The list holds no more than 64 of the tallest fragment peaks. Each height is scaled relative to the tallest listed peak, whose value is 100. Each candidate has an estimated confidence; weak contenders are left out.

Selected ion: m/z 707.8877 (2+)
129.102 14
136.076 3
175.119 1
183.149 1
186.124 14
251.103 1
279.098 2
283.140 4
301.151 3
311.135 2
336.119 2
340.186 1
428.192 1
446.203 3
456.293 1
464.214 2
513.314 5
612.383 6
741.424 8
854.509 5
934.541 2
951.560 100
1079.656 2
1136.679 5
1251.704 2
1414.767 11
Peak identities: 136.076 -> Y immonium | 175.119 -> y_1+ | 186.124 -> int GK | 251.103 -> a_2+ | 279.098 -> b_2+ | 301.151 -> int DGK | 336.119 -> b_3+ | 340.186 -> int PIE | 446.203 -> b_4-H2O+ | 456.293 -> y_4+ | 464.214 -> b_4+ | 513.314 -> y_5+ | 612.383 -> y_6+ | 741.424 -> y_7+ | 854.509 -> y_8+ | 934.541 -> y_9-NH3+ | 951.560 -> y_9+ | 1079.656 -> y_10+ | 1136.679 -> y_11+ | 1251.704 -> y_12+ | 1414.767 -> parent+
Shortlist:
#1 YDGKPIEVGPLAR (confident)
Error: -0.5 ppm
Explained intensity: 88%
Bond coverage: 10 of 12
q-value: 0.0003
Precursor neutral mass: 1413.761 Da
Order taken from the database: P10-A12

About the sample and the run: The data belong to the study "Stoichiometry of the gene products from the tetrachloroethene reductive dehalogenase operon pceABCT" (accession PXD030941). Cell-free extracts and soluble and membrane fractions from cultures grown on H2 with tetrachloroethene were analysed by discovery shotgun proteomics. These runs guided peptide selection for a targeted, heavy-peptide quantification. Digested with trypsin. Instrument | Orbitrap Exploris 480.